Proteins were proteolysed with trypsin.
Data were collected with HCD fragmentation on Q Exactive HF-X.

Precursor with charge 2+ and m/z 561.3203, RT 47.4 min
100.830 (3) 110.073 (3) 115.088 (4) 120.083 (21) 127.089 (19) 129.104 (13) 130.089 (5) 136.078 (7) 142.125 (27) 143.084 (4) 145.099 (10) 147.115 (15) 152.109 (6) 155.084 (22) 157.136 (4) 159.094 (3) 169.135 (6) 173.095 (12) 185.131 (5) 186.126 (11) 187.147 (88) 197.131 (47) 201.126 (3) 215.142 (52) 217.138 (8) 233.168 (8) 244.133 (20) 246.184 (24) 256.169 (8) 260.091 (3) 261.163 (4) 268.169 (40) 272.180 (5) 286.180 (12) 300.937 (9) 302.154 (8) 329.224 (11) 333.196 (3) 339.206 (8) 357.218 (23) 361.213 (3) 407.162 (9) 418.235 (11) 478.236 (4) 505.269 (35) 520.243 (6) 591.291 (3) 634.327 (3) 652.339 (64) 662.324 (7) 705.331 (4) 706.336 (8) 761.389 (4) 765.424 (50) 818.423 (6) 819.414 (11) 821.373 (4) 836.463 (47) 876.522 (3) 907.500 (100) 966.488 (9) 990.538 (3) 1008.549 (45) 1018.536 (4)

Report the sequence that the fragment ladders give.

The precursor, m/z 561.3203 with charge state 2+, has neutral mass 1120.626 Da.

From a start of water plus a proton (19.018), the y ions read from the C-terminal end:
y1 147.115: +128.097 = K
y2 246.184: +99.069 = V
y3 361.213: +115.029 = D
y4 418.235: +57.022 = G
y5 505.269: +87.034 = S
y6 652.339: +147.070 = F
y7 765.424: +113.085 = L/I
y8 836.463: +71.039 = A
y9 907.500: +71.037 = A
y10 1008.549: +101.049 = T
Interval from the last y ion to the full peptide (MH+): 113.08 = L/I

The b-ion series, read from the N-terminus, with a start of 1.007 (one proton):
b2 215.142: +214.135 = a mass that would fit L/I + T
b3 286.180: +71.038 = A
b4 357.218: +71.038 = A

Matched to ITAALFSGDVK, 1120.613 Da calc. The mass differences alone cannot distinguish L from I.

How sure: near certain
Fragment assignments: {"y1": 147.115, "y2": 246.184, "y3": 361.213, "y4": 418.235, "y5": 505.269, "y6": 652.339, "y7": 765.424, "y8": 836.463, "y9": 907.500, "y10": 1008.549, "b2": 215.142, "b3": 286.180, "b4": 357.218, "y1-H2O": 129.104, "y1-NH3": 130.089, "y5-H2O 2+": 244.133, "y6-H2O": 634.327, "y10-H2O": 990.538, "b2-H2O": 197.131, "b3-H2O": 268.169, "b4-H2O": 339.206, "a2": 187.147, "a4": 329.224, "internal AA-CO": 115.088, "internal AA": 143.084, "internal TA-CO": 145.099, "internal TA-H2O": 155.084, "internal AL-CO": 157.136, "internal TA": 173.095, "internal AL": 185.131, "internal LF-CO": 233.168, "internal AAL": 256.169, "internal SGD": 260.091, "internal LF": 261.163, "internal FSGD": 407.162, "imm F": 120.083}